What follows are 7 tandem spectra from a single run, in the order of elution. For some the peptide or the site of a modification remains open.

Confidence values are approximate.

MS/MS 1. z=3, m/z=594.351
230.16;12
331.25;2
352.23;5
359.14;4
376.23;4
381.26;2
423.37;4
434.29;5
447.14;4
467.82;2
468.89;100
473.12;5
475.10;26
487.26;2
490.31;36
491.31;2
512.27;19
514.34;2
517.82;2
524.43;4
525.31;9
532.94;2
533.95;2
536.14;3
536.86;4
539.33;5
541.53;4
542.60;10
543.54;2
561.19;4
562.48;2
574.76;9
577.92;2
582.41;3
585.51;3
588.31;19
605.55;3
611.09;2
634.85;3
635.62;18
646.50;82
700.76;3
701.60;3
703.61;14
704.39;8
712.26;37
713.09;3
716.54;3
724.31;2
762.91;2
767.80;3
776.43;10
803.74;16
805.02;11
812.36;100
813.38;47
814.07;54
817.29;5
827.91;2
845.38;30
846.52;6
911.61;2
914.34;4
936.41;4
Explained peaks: -
Top hit: not identified

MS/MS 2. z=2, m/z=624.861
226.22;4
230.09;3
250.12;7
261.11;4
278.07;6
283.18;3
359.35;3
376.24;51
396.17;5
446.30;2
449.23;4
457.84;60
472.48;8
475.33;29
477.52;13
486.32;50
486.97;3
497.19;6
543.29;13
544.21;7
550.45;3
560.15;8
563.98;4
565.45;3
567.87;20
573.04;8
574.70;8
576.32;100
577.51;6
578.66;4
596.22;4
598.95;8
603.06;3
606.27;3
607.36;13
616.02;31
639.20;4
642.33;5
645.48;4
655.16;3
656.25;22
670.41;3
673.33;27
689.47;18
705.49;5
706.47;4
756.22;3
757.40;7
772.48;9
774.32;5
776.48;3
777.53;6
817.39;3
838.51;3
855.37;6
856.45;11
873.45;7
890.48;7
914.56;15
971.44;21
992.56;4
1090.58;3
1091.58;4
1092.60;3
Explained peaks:
ion	m/z
y1 +K[TMT6plex]	376.24
y2 +V	475.33
y3 +T	576.32
y4 +I	689.47
y6 +PQ	914.56
y6^2+	457.84
y7 +G	971.44
y7^2+	486.32
y8^2+ +Y	567.87
b2 +NY	278.07
b5 +GPQ	560.15
b6 +I	673.33
b7 +T	774.32
b8 +V	873.45
y7-H2O^2+	477.52
b2-NH3	261.11
b5-NH3	543.29
b6-NH3	656.25
b7-NH3	757.40
b8-H2O	855.37
b8-NH3	856.45
a2	250.12
parent-H2O^2+	616.02
y3 iso1	577.51
Top hit: NYGPQITVK[TMT6plex], 99%
Bonds covered: 7 of 8

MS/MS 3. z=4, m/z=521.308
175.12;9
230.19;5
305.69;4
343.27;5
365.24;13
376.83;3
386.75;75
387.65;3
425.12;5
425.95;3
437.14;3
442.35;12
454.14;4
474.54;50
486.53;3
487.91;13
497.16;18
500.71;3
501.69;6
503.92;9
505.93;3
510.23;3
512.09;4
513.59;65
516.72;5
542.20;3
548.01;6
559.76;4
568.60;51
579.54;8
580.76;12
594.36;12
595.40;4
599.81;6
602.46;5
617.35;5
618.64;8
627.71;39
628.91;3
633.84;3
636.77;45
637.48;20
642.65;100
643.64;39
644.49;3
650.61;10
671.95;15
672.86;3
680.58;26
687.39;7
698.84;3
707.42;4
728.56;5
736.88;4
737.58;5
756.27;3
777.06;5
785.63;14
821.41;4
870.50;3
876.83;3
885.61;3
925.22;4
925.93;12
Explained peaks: -
Top hit: unidentified

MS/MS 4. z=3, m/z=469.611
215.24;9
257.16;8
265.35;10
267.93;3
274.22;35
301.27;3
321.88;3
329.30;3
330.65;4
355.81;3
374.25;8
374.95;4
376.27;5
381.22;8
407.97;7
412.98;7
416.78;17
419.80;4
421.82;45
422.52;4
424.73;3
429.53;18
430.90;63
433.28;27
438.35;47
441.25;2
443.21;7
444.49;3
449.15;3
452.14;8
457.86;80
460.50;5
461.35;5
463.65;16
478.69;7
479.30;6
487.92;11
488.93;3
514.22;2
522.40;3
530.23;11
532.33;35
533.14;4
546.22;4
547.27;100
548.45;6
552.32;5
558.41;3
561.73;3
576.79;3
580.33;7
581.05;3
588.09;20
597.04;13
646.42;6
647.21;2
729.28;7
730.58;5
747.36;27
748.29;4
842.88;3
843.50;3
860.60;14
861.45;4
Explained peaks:
ion	m/z
y1 +K[TMT6plex]	376.27
y3 +NG	547.27
y3^2+	274.22
y5^2+ +TL	381.22
y6^2+ +N	438.35
y9^2+ +AFV	597.04
b2 +LT	215.24
b5 +AFV	532.33
b6 +N	646.42
b7 +T	747.36
b7^2+	374.25
b8 +L	860.60
b8^2+	430.90
y3-NH3	530.23
y6-H2O^2+	429.53
y9-H2O^2+	588.09
b8-H2O^2+	421.82
y2 or b4	433.28
y7^2+ or b9^2+	487.92
parent-H2O^3+	463.65
b5 iso1	533.14
y3 iso1	548.45
b7 iso1	748.29
b8 iso1	861.45
Top hit: LTAFVNTLNGK[TMT6plex], 99%
Bonds covered: 6 of 10

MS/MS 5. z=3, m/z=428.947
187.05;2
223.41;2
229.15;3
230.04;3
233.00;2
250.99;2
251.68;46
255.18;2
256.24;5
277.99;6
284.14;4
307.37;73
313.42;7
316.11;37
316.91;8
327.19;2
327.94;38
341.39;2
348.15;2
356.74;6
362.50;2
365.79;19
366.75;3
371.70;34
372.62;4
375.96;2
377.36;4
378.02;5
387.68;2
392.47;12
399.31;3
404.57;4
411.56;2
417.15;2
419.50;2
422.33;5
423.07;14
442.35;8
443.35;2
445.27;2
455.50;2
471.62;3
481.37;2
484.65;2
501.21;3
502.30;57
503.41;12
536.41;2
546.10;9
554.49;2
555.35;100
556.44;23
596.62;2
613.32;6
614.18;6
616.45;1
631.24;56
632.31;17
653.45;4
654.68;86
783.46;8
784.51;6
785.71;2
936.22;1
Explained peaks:
ion	m/z
y2 +S[Dehydrated]K[TMT6plex]	445.27
y3 +G	502.30
y3^2+	251.68
y4 +E	631.24
y4^2+	316.11
y5^2+ +V	365.79
y6^2+ +L	422.33
b2 +[TMT6plex]-VI	442.35
b3 +L	555.35
b4^2+ +V	327.94
b5 +E	783.46
b5^2+	392.47
y4-H2O	613.32
parent-H2O^3+	423.07
b2 iso1	443.35
y3 iso1	503.41
b3 iso1	556.44
y4 iso1	632.31
Top hit: [TMT6plex]-VILVEGS[Dehydrated]K[TMT6plex], 90%
Bonds covered: 5 of 7

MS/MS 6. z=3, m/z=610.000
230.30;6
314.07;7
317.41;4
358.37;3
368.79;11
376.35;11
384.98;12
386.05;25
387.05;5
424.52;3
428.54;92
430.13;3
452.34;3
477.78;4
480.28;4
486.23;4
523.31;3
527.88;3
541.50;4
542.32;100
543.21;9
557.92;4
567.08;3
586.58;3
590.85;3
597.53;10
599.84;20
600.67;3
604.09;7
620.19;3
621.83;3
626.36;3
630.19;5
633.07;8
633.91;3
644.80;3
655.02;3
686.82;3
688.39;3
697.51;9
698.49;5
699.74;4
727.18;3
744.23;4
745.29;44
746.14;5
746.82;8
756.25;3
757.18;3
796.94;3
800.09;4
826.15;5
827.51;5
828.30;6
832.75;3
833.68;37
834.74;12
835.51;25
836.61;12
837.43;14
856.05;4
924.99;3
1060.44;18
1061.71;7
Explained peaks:
ion	m/z
y1 +K[TMT6plex]	376.35
y7^2+	542.32
y8^2+ +D	599.84
b5	745.29
b9^2+	621.83
y4-NH3	697.51
y4-NH3 iso1	698.49
b5 iso1	746.14
Top hit: [TMT6plex]-SLAEDFAEQPIK[TMT6plex] with a sodium ion in place of a proton (+21.982 Da) (unlocalised), 90%

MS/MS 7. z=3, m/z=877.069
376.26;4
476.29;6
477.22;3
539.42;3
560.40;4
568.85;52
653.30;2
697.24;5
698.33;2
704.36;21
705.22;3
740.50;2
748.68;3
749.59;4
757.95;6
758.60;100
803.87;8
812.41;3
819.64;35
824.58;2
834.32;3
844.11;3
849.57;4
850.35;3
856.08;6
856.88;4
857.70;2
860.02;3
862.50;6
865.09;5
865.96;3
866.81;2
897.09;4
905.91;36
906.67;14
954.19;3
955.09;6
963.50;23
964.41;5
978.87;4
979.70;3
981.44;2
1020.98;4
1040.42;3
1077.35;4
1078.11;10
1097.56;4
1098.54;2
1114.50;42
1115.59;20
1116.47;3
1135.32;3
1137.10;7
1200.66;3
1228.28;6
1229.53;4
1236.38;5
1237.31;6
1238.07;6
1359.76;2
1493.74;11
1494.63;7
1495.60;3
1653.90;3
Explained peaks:
ion	m/z
y1 +K[TMT6plex]	376.26
y2 +Y	539.42
y3 +N	653.30
y7	1114.50
y14^2+	905.91
y15^2+ +D	963.50
y16^2+ +D	1020.98
b2 +[TMT6plex]-MD	476.29
b4 +ID	704.36
b5 +D	819.64
b12^2+	758.60
y7-NH3	1097.56
b2 iso1	477.22
b4 iso1	705.22
y7-NH3 iso1	1098.54
y7 iso1	1115.59
Top hit: [TMT6plex]-MDIDDGTSAWGDPNSYNYK[TMT6plex] with a sodium ion in place of a proton (+21.982 Da); the site is not settled, 90%

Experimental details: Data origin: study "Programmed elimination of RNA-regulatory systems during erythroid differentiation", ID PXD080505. The study's record names Homo sapiens and Mus musculus. The sample: material: sorted blood reticulocytes; method: TMT multiplexed, SPS-MS3 with FAIMS; fraction: BPRP fraction 01. The digest was prepared with trypsin. Fragmentation by CID. Expect fragment mass errors of up to 0.5 m/z.